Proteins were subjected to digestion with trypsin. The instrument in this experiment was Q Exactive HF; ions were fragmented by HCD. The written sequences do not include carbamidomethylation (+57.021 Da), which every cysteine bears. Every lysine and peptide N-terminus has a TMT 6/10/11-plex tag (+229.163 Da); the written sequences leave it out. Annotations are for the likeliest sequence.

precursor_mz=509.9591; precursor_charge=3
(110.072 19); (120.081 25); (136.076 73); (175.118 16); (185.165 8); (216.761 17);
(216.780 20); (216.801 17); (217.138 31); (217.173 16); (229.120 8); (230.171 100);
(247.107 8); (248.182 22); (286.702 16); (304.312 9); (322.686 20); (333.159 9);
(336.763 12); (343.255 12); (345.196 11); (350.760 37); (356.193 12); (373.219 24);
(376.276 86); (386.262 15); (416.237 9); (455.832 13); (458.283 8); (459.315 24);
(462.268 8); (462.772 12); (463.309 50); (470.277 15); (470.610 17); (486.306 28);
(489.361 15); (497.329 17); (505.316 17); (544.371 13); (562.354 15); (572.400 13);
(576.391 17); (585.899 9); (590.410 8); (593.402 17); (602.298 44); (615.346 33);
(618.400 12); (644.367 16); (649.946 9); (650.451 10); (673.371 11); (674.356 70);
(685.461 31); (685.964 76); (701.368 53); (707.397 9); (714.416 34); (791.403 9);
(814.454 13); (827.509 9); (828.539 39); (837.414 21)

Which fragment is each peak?
175.118: y1
373.219: y3
486.306: y4
615.346: y5
714.416: y6
827.509: y7
416.237: b2
602.298: b4
701.368: b5
814.454: b6
356.193: y3-NH3
673.371: a5
230.171: intact tag

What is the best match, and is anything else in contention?
AN[Deamidated]GEVIVEIPTR
Estimated confidence: almost certain

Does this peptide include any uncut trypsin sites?
None.

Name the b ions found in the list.
b2, b4, b5 and b6.

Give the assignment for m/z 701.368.
m/z 701.368 is assigned as b5, that is, the first 5 residues (ANGEV), charge 1+.

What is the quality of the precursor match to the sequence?
The theoretical value, m/z 509.9575, yields a relative error of +3.1 ppm.